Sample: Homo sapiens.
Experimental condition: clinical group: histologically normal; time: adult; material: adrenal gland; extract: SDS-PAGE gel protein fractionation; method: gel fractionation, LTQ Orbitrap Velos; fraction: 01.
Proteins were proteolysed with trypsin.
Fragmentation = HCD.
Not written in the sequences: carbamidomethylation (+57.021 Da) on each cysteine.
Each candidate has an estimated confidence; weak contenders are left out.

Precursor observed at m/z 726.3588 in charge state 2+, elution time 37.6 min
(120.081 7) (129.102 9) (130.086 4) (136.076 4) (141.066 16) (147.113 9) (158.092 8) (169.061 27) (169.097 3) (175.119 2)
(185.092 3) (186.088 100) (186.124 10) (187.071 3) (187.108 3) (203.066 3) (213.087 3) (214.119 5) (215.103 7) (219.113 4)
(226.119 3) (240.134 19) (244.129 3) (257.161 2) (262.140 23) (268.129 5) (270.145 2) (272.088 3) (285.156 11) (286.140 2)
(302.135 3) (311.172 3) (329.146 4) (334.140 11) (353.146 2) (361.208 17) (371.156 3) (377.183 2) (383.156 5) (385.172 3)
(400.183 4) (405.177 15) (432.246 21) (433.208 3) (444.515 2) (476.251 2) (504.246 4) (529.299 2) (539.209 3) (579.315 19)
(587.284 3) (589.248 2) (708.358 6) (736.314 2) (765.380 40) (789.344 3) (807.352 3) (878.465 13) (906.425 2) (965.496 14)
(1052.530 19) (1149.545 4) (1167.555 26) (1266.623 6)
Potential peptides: {"ANVDSSIGEFAVDK": "99%"}
Modifications: none | Molecular formula: C62H98N16O24 | Monoisotopic mass: 1450.6940 Da | From protein: Steroid 17-alpha-hydroxylase/17,20 lyase (CYP17A1, P05093) | Protein positions: 375-388 | Organism: Homo sapiens | Stretches of unproven order: A1-N2
Marked peaks: 120.081 [imm F], 129.102 [y_1-H2O], 130.086 [y_1-NH3], 147.113 [y_1], 158.092 [a_2], 169.061 [b_2-NH3], 186.088 [b_2], 186.124 [int(NV-CO)], 187.071 [int(GE)], 187.108 [int(VD-CO)], 203.066 [int(DS)], 214.119 [int(NV)], 215.103 [int(VD)], 219.113 [int(FA)], 244.129 [y_2-H2O], 257.161 [a_3], 262.140 [y_2], 268.129 [b_3-NH3], 285.156 [b_3], 286.140 [int(AVD)], 302.135 [int(VDS)], 329.146 [int(NVD)], 334.140 [int(GEF)], 361.208 [y_3], 383.156 [b_4-NH3], 400.183 [b_4], 405.177 [int(GEFA)], 432.246 [y_4], 433.208 [int(FAVD)], 579.315 [y_5], 708.358 [y_6], 765.380 [y_7], 878.465 [y_8], 965.496 [y_9], 1052.530 [y_10], 1149.545 [y_11-H2O], 1167.555 [y_11], 1266.623 [y_12]